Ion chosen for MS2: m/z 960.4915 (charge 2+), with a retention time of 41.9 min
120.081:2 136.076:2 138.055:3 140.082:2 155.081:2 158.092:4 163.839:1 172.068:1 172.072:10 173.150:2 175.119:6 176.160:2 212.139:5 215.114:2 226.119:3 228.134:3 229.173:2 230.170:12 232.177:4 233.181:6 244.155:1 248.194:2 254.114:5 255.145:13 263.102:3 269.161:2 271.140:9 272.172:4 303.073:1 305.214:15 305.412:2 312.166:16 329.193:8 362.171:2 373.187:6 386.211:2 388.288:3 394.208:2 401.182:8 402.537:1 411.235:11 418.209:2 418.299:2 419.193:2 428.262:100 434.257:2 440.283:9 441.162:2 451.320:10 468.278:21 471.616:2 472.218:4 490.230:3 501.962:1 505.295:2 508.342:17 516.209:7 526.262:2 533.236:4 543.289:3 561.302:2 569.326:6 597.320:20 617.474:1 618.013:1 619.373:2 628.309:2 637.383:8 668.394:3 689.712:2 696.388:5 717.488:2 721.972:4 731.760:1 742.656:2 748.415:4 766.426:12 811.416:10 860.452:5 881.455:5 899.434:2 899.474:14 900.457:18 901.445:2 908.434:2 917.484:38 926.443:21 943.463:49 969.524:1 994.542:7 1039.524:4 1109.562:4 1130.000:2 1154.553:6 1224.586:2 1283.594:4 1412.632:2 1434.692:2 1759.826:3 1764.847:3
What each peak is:
  451.320 y(1) +K[TMTpro]
  508.342 y(2) +G
  637.383 y(3) +E
  766.426 y(4) +E
  881.455 y(5) +D
  994.542 y(6) +I
  1109.562 y(7) +D
  1224.586 y(8) +D
  468.278 b(1) +[TMTpro]-Y
  597.320 b(2) +E
  696.388 b(3) +V
  811.416 b(4) +D
  926.443 b(5) +D
  1039.524 b(6) +I
  1154.553 b(7) +D
  1283.594 b(8) +E
  1412.632 b(9) +E
  619.373 y(3)-H2O
  748.415 y(4)-H2O
  1434.692 y(10)-H2O
  908.434 b(5)-H2O
  440.283 a(1)
  569.326 a(2)
  668.394 a(3)
  136.076 Imm-Y
  305.214 cleaved tag
Match: [TMTpro]-YEVDDIDEEGK[TMTpro] [very high]
Modified residues: a TMTpro tag on the N-terminus and a TMTpro tag on K11
Chemical formula: C71[13C]14H132N14[15N]4O31
Theoretical neutral mass: 1918.9657 Da
Error: +1.4 ppm
Backbone bonds with an ion: 10 of 10
Residues the ladder does not order: none

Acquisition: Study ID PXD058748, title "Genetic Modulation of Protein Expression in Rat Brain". The sample was sourced from Rattus norvegicus. Sample conditions: material: whole brain. The protein sample was treated with trypsin for digestion. The mass spectrometer used was Orbitrap Fusion, with HCD as the fragmentation method.